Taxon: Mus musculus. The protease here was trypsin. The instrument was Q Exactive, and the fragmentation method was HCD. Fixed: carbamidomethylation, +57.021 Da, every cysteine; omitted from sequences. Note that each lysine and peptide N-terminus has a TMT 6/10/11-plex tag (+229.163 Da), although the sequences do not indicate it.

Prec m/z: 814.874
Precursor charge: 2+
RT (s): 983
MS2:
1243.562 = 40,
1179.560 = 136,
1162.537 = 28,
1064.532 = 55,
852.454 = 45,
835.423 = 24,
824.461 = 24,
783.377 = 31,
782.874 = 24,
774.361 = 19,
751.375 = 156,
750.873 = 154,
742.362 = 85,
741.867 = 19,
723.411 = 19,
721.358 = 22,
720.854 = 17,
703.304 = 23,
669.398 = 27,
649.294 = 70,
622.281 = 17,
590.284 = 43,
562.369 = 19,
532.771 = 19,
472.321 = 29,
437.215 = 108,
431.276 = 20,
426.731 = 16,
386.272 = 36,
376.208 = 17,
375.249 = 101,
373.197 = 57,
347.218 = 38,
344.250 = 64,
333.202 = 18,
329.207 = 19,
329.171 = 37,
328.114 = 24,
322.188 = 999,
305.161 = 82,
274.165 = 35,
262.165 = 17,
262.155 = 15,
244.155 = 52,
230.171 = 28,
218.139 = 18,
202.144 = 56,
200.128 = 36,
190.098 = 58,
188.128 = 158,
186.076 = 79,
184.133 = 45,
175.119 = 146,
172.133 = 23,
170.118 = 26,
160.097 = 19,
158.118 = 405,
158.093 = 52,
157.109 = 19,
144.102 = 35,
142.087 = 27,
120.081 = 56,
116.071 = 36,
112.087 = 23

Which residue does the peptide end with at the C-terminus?
R, arginine.

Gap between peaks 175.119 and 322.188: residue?
A gap of 147.069 fits phenylalanine (F), residue mass 147.068.

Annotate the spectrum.
175.119 → y1
322.188 → y2
437.215 → y3
649.294 → y5
386.272 → b1
157.109 → y1-H2O
158.093 → y1-NH3
305.161 → y2-NH3
1243.562 → b9-CH4SO
472.321 → a2
782.874 → p-CH4SO 2+
328.114 → internal-PDD
112.087 → immonium R-NH3
120.081 → immonium F
230.171 → cleaved tag
783.377 → p-CH4SO 2+ iso1

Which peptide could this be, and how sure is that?
RNGM[+15.9949]M[+15.9949]EPDDFR (confidence 98%)